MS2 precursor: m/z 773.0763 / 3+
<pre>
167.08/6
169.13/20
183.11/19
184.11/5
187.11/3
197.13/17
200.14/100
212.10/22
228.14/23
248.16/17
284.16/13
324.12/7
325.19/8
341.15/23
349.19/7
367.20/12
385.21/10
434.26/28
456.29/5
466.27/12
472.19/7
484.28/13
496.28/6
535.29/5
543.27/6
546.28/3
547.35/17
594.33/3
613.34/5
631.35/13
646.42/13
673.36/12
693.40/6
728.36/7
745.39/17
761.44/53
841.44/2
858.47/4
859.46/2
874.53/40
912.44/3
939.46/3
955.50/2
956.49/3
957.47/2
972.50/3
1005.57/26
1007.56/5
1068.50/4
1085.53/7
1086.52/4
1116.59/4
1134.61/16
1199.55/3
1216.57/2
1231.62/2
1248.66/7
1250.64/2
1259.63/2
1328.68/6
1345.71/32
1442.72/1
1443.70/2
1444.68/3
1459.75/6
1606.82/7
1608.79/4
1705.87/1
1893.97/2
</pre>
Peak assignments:
169.13 internal PV-CO
184.11 internal NP-CO
187.11 internal VS
197.13 internal PV
200.14 a2
212.10 internal NP
228.14 b2
248.16 y2
284.16 internal PVS
325.19 b3
341.15 internal PNE
385.21 internal PVST
434.26 y4
472.19 internal PNEM
484.28 internal PVSTV
547.35 y5
594.33 b6-H2O
631.35 internal PVSTVF
646.42 y6
673.36 y12^2
693.40 b7-H2O
761.44 y7
841.44 b8-NH3
858.47 b8
874.53 y8
955.50 b9-NH3
1005.57 y9
1116.59 y10-H2O
1134.61 y10
1231.62 y11-NH3
1248.66 y11
1328.68 y12-NH3
1345.71 y12
1442.72 y13-NH3
1443.70 b13
1459.75 y13
1606.82 y14
1705.87 y15
1893.97 y17
First choice: NLPVSTVFNPNEMIDVISVTK
Reliability: very strong
Other contenders: none found
Modified residues: none; Formula: C103H169N25O33S; Theoretical neutral mass: 2316.2035 Da; Mass error: +1.5 ppm; Protein's organism: Plasmodium falciparum; Stretches of unproven order: N1-L2, S5-T6, S18-V19, T20-K21

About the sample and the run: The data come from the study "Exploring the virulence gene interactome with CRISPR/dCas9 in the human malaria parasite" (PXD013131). Taxonomy: Plasmodium falciparum 3D7. The study identifies proteins associated with var virulence gene regulatory elements in Plasmodium falciparum by targeting a tagged, catalytically inactive Cas9 to var promoters or introns, cross-linking, and immunoprecipitating chromatin for label-free proteomics. A non-targeted dCas9 strain served as background control, with replicate immunoprecipitations per strain. Proteolysis: trypsin. MS instrument: Q Exactive HF-X | fragmentation: HCD.